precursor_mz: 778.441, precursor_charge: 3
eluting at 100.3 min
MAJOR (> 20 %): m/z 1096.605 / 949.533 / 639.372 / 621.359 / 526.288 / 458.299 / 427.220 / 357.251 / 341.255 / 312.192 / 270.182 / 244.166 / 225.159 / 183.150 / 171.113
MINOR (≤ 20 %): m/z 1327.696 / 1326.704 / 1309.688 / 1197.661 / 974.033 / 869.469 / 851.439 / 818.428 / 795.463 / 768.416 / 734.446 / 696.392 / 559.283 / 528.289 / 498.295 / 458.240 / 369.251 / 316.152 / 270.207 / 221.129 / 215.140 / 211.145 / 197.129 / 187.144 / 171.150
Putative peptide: VAVVPITDVIETFNTLYTLPK, 99%
PTMs: none; Molecular formula: C110H177N23O32; Bond coverage: 13 of 20; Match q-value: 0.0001; Observed mass: 2332.301 Da
Peak labels:
244.166 y2+
357.251 y3+
458.299 y4+
621.359 y5+
734.446 y6+
949.533 y8+
1096.605 y9+
1197.661 y10+
1326.704 y11+
171.113 b2+
270.182 b3+
369.251 b4+
795.463 b8+
818.428 y14-H2O++
974.033 y17-H2O++
341.255 a4+
183.150 int. PI-CO
187.144 int. IT-CO
197.129 int. VP
211.145 int. PI
215.140 int. IT
312.192 int. PIT
316.152 int. TDV
427.220 int. PITD
526.288 int. PITDV
639.372 int. PITDVI
1327.696 y11+ isotope

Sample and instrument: Cleavage enzyme: trypsin. Fragmentation mode: HCD.